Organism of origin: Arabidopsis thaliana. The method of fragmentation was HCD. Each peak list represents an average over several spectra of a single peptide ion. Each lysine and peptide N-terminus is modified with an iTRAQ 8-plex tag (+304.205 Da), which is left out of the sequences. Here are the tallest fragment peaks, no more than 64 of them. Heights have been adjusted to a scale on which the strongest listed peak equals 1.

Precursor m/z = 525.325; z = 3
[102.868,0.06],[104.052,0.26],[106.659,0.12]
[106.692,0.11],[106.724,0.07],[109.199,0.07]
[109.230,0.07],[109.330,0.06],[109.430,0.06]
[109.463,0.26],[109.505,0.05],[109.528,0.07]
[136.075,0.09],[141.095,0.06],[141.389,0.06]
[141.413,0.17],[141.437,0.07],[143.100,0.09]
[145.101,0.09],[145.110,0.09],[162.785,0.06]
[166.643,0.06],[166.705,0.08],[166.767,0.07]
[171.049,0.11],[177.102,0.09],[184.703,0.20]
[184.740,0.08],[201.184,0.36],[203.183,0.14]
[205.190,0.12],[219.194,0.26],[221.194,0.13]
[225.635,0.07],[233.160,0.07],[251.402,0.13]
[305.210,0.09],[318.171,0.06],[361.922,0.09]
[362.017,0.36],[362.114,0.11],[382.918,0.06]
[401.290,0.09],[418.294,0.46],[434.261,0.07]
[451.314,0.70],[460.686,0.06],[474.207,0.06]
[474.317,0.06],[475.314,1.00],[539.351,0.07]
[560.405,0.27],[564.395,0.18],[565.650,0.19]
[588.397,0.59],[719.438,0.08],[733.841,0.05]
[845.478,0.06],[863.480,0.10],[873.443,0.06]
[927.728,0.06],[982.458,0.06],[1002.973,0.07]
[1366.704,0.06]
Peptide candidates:
#1 LGLMSGFIK (near certain, 99%)
Modifications: only the fixed ones; Formula: C59[13C]14H124N16[15N]2O17S; Matched intensity: 40%
Peak assignments: 104.052 -> M immonium, 305.210 -> whole tag, 418.294 -> b1, 451.314 -> y1, 475.314 -> b2, 560.405 -> a3, 564.395 -> y2, 588.397 -> b3, 719.438 -> b4, 845.478 -> b6-H2O